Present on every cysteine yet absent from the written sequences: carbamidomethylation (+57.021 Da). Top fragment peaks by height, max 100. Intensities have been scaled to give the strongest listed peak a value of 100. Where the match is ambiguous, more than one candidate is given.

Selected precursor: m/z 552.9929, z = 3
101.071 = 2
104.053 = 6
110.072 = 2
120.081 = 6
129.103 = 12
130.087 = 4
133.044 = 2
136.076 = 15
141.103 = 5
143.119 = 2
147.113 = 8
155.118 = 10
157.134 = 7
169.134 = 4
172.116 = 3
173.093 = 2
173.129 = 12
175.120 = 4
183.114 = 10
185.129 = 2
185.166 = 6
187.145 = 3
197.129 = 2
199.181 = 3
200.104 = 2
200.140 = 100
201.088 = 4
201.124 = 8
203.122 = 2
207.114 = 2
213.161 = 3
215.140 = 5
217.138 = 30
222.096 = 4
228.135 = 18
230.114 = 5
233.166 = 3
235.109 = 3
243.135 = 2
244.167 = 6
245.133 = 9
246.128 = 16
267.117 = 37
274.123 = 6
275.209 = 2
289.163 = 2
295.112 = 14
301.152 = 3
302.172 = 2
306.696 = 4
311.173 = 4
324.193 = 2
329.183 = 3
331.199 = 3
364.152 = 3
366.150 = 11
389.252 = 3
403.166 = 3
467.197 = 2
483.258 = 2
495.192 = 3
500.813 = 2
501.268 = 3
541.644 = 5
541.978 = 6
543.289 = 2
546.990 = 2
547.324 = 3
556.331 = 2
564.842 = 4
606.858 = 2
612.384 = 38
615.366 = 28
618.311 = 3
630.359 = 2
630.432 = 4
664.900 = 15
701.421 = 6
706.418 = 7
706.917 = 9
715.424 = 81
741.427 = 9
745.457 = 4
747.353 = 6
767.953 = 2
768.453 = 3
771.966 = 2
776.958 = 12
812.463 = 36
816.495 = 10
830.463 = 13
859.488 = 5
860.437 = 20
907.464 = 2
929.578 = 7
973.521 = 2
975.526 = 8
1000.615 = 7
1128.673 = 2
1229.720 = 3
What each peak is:
mz,ion
147.113,y1
275.209,y2
389.252,y3
630.432,y5
745.457,y6
816.495,y7
929.578,y8
1000.615,y9
500.813,y9^2
1128.673,y10
564.842,y10^2
1229.720,y11
615.366,y11^2
664.900,y12^2
715.424,y13^2
771.966,y14^2
228.135,b2
329.183,b3
129.103,y1-H2O
130.087,y1-NH3
556.331,y10-NH3^2
606.858,y11-NH3^2
706.418,y13-H2O^2
706.917,y13-NH3^2
311.173,b3-H2O
200.140,a2
546.990,precursor-H2O^3
547.324,precursor-NH3^3
301.152,int(TQA)
302.172,int(TVT)
101.071,Q immonium
ID: NITVTQAIADKINKK
Estimated confidence: near certain
Close rivals: n/a
Modifications: none
Theoretical neutral mass: 1655.9570 Da
Error: -0.1 ppm
Cleavages seen: 13 of 14
Precursor neutral mass: 1655.957 Da

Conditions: Protease: trypsin. Spectra were acquired by HCD fragmentation; the instrument was Orbitrap Fusion Lumos.